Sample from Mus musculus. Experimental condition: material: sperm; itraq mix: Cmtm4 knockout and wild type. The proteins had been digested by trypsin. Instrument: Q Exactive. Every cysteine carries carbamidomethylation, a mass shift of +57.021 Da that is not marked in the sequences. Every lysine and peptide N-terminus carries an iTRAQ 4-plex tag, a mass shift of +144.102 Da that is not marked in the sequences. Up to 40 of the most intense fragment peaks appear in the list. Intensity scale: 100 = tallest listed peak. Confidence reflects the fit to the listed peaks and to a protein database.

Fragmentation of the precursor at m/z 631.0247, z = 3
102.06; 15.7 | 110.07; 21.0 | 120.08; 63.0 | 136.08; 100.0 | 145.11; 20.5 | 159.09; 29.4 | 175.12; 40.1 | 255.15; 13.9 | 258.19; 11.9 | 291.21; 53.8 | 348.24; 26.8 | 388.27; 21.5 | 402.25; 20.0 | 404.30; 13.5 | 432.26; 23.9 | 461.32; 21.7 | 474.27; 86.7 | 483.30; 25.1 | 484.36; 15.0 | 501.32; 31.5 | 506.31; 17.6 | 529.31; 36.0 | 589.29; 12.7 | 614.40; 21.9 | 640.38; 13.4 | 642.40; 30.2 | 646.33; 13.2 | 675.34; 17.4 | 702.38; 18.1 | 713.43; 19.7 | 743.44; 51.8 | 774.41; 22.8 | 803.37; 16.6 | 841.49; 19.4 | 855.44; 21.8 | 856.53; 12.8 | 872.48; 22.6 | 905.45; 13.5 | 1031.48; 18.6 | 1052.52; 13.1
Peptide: AVSVIELYGILDPTTR [0.99]
Modified residues: only the fixed ones; Formula: C83[13C]3H143N20[15N]O26; Precursor error: -3.2 ppm; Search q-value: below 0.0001; Order not shown by the fragments: A1-S3, G9-I10, P13-T15
Peak assignments: 175.12 = y1; 474.27 = y4; 589.29 = y5; 702.38 = y6; 872.48 = y8; 402.25 = b3; 501.32 = b4; 614.40 = b5; 743.44 = b6; 856.53 = b7; 483.30 = b4-H2O; 102.06 = immonium E; 136.08 = immonium Y; 145.11 = cleaved tag